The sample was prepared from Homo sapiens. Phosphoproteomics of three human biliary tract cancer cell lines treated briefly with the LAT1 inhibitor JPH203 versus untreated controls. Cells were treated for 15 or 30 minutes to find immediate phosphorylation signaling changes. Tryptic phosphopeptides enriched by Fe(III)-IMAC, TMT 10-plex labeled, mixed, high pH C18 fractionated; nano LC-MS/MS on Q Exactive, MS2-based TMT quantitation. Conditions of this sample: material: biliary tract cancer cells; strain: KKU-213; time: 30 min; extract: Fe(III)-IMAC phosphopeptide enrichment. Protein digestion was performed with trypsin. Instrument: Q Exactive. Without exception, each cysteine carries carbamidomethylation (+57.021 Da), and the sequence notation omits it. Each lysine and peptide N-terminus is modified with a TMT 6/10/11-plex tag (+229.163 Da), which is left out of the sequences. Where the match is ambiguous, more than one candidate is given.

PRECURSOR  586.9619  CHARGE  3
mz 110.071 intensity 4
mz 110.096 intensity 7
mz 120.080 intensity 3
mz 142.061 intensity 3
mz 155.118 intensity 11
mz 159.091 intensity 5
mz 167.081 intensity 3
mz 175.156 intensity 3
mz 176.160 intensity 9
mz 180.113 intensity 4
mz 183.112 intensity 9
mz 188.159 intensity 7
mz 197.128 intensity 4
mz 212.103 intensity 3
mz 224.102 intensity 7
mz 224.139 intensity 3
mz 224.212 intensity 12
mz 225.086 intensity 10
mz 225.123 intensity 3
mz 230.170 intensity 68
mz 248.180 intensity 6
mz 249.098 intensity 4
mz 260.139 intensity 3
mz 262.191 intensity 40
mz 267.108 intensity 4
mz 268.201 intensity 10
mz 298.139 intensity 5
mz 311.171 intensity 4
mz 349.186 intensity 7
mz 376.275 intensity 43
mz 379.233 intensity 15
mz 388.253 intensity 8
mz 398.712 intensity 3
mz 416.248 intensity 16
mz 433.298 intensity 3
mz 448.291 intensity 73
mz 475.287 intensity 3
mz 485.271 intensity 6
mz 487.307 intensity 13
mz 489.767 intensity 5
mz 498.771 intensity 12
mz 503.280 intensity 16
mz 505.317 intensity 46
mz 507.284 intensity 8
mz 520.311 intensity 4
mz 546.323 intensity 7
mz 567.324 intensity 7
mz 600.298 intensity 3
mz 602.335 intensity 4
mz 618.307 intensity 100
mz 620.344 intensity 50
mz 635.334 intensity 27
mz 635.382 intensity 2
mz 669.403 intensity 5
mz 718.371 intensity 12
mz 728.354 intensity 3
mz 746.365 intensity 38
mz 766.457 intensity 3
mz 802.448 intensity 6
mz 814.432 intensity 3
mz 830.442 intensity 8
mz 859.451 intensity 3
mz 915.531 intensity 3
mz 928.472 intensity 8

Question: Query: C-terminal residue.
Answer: K (lysine).

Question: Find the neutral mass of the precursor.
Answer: By the relation M = (m/z − 1.00728) × 3, M is 1757.864 Da.

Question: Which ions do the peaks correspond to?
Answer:
ion	m/z
y1	376.275
y2	505.317
y3	620.344
b1	416.248
b2	503.280
b3	618.307
b4	746.365
b5	859.451
y2-H2O	487.307
y3-H2O	602.335
y5-H3PO4	802.448
y6-H3PO4	915.531
b2-H2O	485.271
b3-H2O	600.298
b4-H2O	728.354
b6-H3PO4	928.472
a1	388.253
a2	475.287
a4	718.371
imm W	159.091
intact tag	230.170

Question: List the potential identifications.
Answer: WSDQLS(ph)LDEK
ID confidence: 0.99

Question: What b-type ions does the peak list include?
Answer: b1, b2, b3, b4 and b5.

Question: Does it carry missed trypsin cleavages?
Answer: Missed cleavages: none.

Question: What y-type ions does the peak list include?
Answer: y1, y2 and y3.

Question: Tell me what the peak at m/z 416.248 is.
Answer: It is b1 at m/z 416.248: the first residue (W), charge 1+.